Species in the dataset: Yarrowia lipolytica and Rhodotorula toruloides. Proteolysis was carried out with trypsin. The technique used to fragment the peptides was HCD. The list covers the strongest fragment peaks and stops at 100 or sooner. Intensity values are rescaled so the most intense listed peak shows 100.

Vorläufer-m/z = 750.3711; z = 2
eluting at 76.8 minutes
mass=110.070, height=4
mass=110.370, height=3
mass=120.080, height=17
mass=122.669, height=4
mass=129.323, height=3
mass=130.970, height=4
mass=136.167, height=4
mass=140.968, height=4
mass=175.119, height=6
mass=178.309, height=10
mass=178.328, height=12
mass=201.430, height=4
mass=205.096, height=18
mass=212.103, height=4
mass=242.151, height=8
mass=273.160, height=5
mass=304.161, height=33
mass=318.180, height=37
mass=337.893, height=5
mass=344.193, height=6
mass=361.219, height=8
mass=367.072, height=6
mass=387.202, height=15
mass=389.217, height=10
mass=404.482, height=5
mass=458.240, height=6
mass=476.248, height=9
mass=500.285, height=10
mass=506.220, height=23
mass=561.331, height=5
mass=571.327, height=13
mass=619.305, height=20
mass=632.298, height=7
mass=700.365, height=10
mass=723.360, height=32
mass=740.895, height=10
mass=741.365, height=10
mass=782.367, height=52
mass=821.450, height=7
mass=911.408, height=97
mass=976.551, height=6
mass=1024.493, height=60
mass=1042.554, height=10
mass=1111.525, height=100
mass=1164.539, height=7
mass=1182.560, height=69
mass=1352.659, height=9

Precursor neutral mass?
1498.728 Da, from (m/z − 1.00728) × 2.

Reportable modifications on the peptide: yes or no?
The answer is no.

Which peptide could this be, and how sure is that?
FGLASIEYLSDER, 99%

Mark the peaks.
120.08 is imm. F, 175.12 is y1, 205.10 is b2, 242.15 is internal-GLA, 304.16 is y2, 318.18 is b3, 361.22 is a4, 389.22 is b4, 458.24 is b5-H2O, 476.25 is b5, 506.22 is y4, 571.33 is b6-H2O, 619.31 is y5, 700.37 is b7-H2O, 741.37 is prec-H2O++, 782.37 is y6, 911.41 is y7, 1024.49 is y8, 1111.53 is y9, 1164.54 is y10-H2O, 1182.56 is y10, 1352.66 is y12